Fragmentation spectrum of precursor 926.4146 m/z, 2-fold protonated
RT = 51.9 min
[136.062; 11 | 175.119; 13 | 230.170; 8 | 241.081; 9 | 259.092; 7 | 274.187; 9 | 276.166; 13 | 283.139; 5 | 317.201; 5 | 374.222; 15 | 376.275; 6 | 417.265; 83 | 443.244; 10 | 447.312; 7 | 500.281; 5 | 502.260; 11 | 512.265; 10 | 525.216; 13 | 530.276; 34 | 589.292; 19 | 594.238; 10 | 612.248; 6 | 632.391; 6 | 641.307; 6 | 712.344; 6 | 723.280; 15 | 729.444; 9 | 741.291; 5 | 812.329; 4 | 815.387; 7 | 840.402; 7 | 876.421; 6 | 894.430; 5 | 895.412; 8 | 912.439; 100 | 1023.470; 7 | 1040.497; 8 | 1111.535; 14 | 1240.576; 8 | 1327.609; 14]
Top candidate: [TMT6plex]-SGC[Trioxidation]SEAQPPESPETR
Confidence: 90%
Close rivals: none found
Modifications: a TMT 6/10/11-plex tag on the N-terminus and trioxidation on C3; Chemical formula: C70[13C]4H119N20[15N]O32S; Calculated mass: 1850.8155 Da; Mass error: -0.5 ppm; Explained intensity: 57%; Bonds covered: 12 of 14; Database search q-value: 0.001; Source protein: Transforming acidic coiled-coil-containing protein 3 (TACC3, Q9Y6A5); Residues: 424-438; Residues whose order the peaks leave open: P9-E10, P12-E13
Identified fragments: [(912.44, "y8"), (589.29, "y5"), (374.22, "b2"), (723.28, "b5-H2O"), (1327.61, "y12"), (1111.54, "y10"), (175.12, "y1"), (525.22, "b3"), (276.17, "y2"), (502.26, "y4"), (594.24, "b4-H2O"), (1040.50, "y9"), (230.17, "whole tag"), (895.41, "y8-NH3"), (1240.58, "y11"), (815.39, "y7"), (1023.47, "y9-NH3"), (612.25, "b4"), (741.29, "b5"), (894.43, "y8-H2O"), (317.20, "b1"), (812.33, "b6")]

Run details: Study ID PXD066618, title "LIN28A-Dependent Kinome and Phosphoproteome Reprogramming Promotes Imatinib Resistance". Sampled organism(s): Homo sapiens. Conditions of this sample: material: cells; medium: IMDM with GlutaMAX and 10% fetal bovine serum; extract: pSer/pThr phosphopeptides (Ti4+-IMAC). The protein sample was treated with trypsin for digestion. Note that the data were acquired on Q Exactive Plus with HCD fragmentation.